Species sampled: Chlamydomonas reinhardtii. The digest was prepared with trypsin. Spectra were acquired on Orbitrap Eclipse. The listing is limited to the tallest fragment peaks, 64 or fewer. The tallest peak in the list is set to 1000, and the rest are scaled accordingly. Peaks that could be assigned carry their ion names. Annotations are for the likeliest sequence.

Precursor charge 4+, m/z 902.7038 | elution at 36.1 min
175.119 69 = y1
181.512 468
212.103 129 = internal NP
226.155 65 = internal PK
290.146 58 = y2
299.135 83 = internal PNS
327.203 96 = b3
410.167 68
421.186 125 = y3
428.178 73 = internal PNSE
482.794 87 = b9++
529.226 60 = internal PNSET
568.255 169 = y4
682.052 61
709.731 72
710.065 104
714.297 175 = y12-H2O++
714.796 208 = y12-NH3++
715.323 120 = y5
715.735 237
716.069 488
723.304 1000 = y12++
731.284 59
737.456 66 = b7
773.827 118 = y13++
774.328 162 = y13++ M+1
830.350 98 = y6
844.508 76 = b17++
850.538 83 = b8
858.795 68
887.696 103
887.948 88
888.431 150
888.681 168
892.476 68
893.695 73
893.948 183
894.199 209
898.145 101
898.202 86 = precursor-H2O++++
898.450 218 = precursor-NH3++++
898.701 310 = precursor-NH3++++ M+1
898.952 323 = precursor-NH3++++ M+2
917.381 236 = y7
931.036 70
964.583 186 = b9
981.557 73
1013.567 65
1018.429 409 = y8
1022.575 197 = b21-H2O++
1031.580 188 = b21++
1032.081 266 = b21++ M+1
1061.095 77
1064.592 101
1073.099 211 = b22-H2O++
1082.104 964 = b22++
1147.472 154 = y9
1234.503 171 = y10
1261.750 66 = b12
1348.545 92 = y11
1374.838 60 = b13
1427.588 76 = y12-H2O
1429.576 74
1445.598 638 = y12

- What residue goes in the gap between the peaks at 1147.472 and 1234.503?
  The spacing comes out at 87.031. That corresponds to serine (S), residue mass 87.032.

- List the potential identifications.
  TPKPLLSLNPTVLKGGAGDTTTPNSETSDFFMDR
Probability correct: 99%
Other candidates: nothing close

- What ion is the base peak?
  Peak m/z 723.304 -> y12++: the last 12 residues (PNSETSDFFMDR), charge 2+.

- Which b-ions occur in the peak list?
  b3, b7, b8, b9, b12, b13, b17, b21 and b22.